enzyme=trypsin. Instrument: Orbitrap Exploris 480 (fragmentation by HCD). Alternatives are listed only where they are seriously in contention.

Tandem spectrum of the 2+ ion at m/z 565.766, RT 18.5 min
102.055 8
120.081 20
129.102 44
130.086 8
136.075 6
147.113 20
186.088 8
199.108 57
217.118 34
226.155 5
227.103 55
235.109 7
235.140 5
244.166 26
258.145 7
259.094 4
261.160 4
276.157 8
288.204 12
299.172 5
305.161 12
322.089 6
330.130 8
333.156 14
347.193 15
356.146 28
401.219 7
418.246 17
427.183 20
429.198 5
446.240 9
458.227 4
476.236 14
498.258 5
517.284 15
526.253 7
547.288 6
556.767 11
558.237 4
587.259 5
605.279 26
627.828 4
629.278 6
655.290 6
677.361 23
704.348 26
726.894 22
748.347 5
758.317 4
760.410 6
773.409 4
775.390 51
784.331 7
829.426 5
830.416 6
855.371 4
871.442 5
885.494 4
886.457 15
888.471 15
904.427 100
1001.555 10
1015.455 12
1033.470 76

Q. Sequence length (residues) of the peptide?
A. Number of residues: 10.

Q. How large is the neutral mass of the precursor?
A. Taking the proton mass 1.00728 off the m/z and then multiplying by 2 gives 1129.517 Da.

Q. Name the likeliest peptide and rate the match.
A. PEEAVEEAEK [near certain]

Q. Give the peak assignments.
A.
147.113  y1
276.157  y2
347.193  y3
476.236  y4
605.279  y5
704.348  y6
775.390  y7
904.427  y8
1033.470  y9
227.103  b2
356.146  b3
427.183  b4
526.253  b5
655.290  b6
784.331  b7
855.371  b8
129.102  y1-H2O
130.086  y1-NH3
258.145  y2-H2O
458.227  y4-H2O
1015.455  y9-H2O
199.108  a2
498.258  a5
259.094  int EE
330.130  int EEA
429.198  int EEAV
102.055  imm(E)

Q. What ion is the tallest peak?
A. The m/z 904.427 peak is y8, meaning the last 8 residues (EAVEEAEK), charge 1+.

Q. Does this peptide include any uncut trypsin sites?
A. There are none.

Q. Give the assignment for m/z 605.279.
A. Identity of m/z 605.279: y5 - the last 5 residues (EEAEK), charge 1+.

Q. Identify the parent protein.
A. Acetyltransferase (SAMN02745218_00464, A0A1M4UC09, Desulfofundulus australicus), residues 512 to 521 (shared; other genes: 1).